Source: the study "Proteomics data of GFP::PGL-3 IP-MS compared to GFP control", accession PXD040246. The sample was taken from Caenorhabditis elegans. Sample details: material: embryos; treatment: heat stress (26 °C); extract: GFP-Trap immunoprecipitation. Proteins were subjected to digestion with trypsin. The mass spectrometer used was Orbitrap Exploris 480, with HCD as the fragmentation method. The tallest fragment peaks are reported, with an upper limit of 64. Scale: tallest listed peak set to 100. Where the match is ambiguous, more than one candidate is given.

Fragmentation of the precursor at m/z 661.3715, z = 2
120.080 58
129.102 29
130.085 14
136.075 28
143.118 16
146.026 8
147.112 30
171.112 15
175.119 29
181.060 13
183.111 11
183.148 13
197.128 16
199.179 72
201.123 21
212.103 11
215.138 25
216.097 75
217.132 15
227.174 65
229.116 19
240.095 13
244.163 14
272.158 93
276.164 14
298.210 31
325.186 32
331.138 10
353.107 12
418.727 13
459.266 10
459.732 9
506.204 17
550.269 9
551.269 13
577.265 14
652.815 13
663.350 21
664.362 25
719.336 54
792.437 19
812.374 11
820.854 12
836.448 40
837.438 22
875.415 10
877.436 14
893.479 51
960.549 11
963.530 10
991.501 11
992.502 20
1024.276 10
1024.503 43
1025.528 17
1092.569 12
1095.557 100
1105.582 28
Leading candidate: LLAMTQQFLTR (confidence 99%)
Elemental formula: C59H100N16O16S; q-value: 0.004; Protein match: SANT domain-containing protein (ada-2, Q19953); Position in protein: 512-522; Protein's organism: Caenorhabditis elegans; Neutral mass: 1320.728 Da; Order taken from the database: Q6-L9
Peak annotations:
120.080 58 immonium F
129.102 29 n/a
130.085 14 n/a
136.075 28 n/a
143.118 16 n/a
146.026 8 n/a
147.112 30 n/a
171.112 15 n/a
175.119 29 y1
181.060 13 n/a
183.111 11 n/a
183.148 13 n/a
197.128 16 n/a
199.179 72 a2
201.123 21 n/a
212.103 11 n/a
215.138 25 n/a
216.097 75 n/a
217.132 15 n/a
227.174 65 b2
229.116 19 n/a
240.095 13 n/a
244.163 14 n/a
272.158 93 n/a
276.164 14 y2
298.210 31 b3
325.186 32 n/a
331.138 10 n/a
353.107 12 n/a
418.727 13 n/a
459.266 10 n/a
459.732 9 n/a
506.204 17 n/a
550.269 9 n/a
551.269 13 n/a
577.265 14 n/a
652.815 13 n/a
663.350 21 n/a
664.362 25 n/a
719.336 54 n/a
792.437 19 y6
812.374 11 n/a
820.854 12 n/a
836.448 40 n/a
837.438 22 n/a
875.415 10 n/a
877.436 14 n/a
893.479 51 y7
960.549 11 n/a
963.530 10 n/a
991.501 11 n/a
992.502 20 n/a
1024.276 10 n/a
1024.503 43 n/a
1025.528 17 n/a
1092.569 12 n/a
1095.557 100 y9
1105.582 28 n/a